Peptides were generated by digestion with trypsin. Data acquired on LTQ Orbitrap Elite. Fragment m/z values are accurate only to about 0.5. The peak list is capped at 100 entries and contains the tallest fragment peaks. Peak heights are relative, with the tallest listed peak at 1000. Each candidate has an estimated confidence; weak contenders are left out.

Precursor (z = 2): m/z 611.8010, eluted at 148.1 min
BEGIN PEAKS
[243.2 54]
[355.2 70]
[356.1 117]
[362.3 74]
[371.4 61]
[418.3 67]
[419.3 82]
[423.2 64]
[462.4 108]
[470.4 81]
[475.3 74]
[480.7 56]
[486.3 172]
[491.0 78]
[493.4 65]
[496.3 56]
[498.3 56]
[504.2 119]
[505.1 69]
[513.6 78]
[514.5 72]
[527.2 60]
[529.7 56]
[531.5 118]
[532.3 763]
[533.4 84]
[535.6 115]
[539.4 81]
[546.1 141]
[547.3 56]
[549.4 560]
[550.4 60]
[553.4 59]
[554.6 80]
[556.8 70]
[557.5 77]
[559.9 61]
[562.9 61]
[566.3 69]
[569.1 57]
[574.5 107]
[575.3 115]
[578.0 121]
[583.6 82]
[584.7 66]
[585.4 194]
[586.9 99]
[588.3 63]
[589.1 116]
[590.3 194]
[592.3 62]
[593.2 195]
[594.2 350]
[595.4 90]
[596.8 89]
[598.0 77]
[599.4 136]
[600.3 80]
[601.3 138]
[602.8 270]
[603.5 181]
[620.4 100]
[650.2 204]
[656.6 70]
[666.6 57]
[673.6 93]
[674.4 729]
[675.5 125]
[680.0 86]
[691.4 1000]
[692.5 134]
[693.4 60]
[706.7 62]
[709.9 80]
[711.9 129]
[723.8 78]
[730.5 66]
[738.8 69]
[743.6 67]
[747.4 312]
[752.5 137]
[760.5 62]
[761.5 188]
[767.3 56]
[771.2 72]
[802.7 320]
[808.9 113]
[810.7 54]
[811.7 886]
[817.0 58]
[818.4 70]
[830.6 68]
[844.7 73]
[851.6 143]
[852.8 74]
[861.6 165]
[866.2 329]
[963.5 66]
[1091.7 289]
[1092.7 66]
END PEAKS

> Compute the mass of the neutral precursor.
With 1.00728 as the proton mass, (m/z − 1.00728) × 2 = 1221.587 Da.

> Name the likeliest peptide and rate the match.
{"DVFGLAASSDQL": "99%"}

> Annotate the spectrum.
b3+: 362.3
b4+: 419.3
y4+: 462.4
b5+: 532.3
b5+ M+1: 533.4
y5+: 549.4
y5+ M+1: 550.4
b6-H2O+: 585.4
prec-H2O++: 602.8
y6+: 620.4
b7-H2O+: 656.6
b7+: 674.4
b7+ M+1: 675.5
y7+: 691.4
y7+ M+1: 692.5
b8-H2O+: 743.6
b8+: 761.5
b9-H2O+: 830.6
y9+: 861.6
b10+: 963.5
b11+: 1091.7
b11+ M+1: 1092.7